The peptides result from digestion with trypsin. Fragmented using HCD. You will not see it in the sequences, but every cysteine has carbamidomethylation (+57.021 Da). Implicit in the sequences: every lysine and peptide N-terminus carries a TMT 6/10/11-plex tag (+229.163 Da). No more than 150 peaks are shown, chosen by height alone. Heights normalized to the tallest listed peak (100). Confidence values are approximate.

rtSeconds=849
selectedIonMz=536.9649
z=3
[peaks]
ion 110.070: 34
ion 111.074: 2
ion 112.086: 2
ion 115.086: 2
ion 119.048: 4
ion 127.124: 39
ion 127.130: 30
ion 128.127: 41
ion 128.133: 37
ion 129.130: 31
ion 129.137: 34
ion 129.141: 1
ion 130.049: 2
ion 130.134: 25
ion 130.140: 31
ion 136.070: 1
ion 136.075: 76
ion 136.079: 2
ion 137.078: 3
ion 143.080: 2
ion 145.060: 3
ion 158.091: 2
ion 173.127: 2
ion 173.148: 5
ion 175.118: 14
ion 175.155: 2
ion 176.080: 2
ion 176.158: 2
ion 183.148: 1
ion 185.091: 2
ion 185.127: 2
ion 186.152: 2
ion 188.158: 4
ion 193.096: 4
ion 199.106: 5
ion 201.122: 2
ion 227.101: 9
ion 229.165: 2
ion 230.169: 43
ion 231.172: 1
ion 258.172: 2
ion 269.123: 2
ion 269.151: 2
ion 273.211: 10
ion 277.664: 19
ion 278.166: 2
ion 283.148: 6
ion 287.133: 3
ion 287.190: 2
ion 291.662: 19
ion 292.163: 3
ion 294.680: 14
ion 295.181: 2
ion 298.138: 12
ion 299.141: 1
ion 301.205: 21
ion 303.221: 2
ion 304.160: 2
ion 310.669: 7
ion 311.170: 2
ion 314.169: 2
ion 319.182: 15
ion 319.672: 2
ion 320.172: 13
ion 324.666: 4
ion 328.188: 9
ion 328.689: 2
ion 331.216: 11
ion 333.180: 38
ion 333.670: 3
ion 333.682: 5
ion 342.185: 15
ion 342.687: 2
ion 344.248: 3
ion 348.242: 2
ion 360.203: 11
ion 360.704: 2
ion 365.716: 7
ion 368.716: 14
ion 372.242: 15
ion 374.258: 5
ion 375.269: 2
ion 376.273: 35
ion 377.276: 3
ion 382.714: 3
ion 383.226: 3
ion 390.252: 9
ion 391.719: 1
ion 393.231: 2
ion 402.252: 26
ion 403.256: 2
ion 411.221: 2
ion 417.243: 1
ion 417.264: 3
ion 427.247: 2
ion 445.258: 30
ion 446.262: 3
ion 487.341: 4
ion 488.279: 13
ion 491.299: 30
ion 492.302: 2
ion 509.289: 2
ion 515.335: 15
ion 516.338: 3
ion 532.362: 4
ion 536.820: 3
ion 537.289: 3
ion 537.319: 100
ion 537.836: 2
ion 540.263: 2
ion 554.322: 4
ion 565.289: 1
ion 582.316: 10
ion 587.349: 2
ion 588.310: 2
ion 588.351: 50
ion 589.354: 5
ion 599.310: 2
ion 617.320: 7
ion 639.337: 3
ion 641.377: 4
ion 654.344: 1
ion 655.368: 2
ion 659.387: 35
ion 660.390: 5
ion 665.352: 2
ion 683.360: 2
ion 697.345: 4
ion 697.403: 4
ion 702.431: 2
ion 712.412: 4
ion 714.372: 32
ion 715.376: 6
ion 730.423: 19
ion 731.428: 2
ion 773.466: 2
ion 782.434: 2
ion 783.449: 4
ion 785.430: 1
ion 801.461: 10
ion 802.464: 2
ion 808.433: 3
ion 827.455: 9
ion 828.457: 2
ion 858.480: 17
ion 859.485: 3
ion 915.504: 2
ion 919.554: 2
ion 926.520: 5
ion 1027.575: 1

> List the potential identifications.
TNHTVLPEALER (confident, 99%)

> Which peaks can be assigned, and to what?
m/z 110.070: immonium H
m/z 111.074: immonium H isotope
m/z 112.086: immonium R-NH3
m/z 127.124: tag reporter
m/z 127.130: tag reporter
m/z 128.127: tag reporter
m/z 128.133: tag reporter
m/z 129.130: tag reporter
m/z 129.137: tag reporter
m/z 129.141: tag reporter
m/z 130.134: tag reporter
m/z 130.140: tag reporter
m/z 158.091: y1-NH3
m/z 175.118: y1
m/z 230.169: cleaved tag
m/z 231.172: cleaved tag isotope
m/z 283.148: b3-NH3++
m/z 287.133: y2-NH3
m/z 291.662: b3++
m/z 292.163: b3++ isotope
m/z 298.138: internal PEA
m/z 299.141: internal PEA isotope
m/z 303.221: a1
m/z 304.160: y2
m/z 314.169: internal EAL
m/z 331.216: b1
m/z 333.180: b4-H2O++
m/z 333.670: b4-NH3++
m/z 333.682: b4-H2O++ isotope
m/z 342.185: b4++
m/z 342.687: b4++ isotope
m/z 382.714: b5-H2O++
m/z 391.719: b5++
m/z 411.221: internal LPEA
m/z 417.243: y3
m/z 417.264: a2
m/z 427.247: b2-H2O
m/z 445.258: b2
m/z 446.262: b2 isotope
m/z 488.279: y4
m/z 540.263: internal PEALE
m/z 554.322: a3
m/z 565.289: b3-NH3
m/z 582.316: b3
m/z 588.310: b9-NH3++
m/z 599.310: y5-H2O
m/z 617.320: y5
m/z 655.368: a4
m/z 665.352: b4-H2O
m/z 683.360: b4
m/z 697.345: y6-NH3
m/z 714.372: y6
m/z 715.376: y6 isotope
m/z 782.434: b5
m/z 827.455: y7
m/z 828.457: y7 isotope
m/z 926.520: y8
m/z 1027.575: y9

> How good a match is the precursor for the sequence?
theoretical_mz=536.9684; error=-6.5 ppm.

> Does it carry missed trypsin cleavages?
No site was missed.

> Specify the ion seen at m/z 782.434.
Peak at m/z 782.434, assigned b5: the first 5 residues (TNHTV), charge 1+.

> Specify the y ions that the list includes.
y1, y2, y3, y4, y5, y6, y7, y8 and y9.